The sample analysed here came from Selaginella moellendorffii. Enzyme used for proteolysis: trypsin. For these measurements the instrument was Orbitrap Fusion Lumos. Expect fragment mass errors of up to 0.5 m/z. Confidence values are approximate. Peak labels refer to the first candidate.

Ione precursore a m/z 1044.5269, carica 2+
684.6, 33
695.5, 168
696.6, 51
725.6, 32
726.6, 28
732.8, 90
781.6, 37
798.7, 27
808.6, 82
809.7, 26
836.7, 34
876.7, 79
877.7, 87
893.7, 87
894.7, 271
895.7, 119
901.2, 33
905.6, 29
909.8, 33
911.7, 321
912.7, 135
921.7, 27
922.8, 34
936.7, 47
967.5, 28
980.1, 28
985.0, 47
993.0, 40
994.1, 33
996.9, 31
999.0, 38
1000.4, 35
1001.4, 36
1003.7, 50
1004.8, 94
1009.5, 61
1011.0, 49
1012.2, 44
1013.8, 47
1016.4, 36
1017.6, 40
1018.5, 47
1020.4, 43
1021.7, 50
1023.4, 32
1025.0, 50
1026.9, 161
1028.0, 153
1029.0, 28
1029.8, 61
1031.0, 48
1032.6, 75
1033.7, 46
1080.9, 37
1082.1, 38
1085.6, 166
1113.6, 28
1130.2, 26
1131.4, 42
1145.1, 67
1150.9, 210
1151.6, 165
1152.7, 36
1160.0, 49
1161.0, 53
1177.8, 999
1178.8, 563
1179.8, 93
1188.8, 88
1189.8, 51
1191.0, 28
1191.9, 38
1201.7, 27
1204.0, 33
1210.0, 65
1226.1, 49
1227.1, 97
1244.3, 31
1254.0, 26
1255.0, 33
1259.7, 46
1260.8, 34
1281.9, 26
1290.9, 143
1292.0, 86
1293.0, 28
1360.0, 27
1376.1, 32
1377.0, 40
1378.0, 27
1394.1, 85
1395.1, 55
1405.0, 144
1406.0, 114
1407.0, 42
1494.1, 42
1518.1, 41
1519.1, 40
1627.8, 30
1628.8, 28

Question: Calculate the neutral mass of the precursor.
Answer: Neutral mass = 2 × (m/z − 1.00728) = 2087.039 Da.

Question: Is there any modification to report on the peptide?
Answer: No.

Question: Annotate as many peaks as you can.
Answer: {"695.5": "y6", "808.6": "y7 +I", "936.7": "y8 +Q", "1177.8": "y11 +PGS", "1290.9": "y12 +L", "1405.0": "y13 +N", "684.6": "b7", "798.7": "b8 +N", "911.7": "b9 +L", "1394.1": "b14", "781.6": "b8-17", "893.7": "b9-18", "894.7": "b9-17", "1377.0": "b14-17", "696.6": "y6 iso1", "809.7": "y7 iso1", "895.7": "b9-17 iso1", "912.7": "b9 iso1", "1178.8": "y11 iso1", "1292.0": "y12 iso1", "1378.0": "b14-17 iso1", "1395.1": "b14 iso1", "1406.0": "y13 iso1"}

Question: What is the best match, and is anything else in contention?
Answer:
* GVNATQLNLPGSQIGSFNDR, almost certain

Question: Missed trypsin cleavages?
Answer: No.

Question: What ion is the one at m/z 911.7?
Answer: The m/z 911.7 peak is b9, meaning the first 9 residues (GVNATQLNL), charge 1+.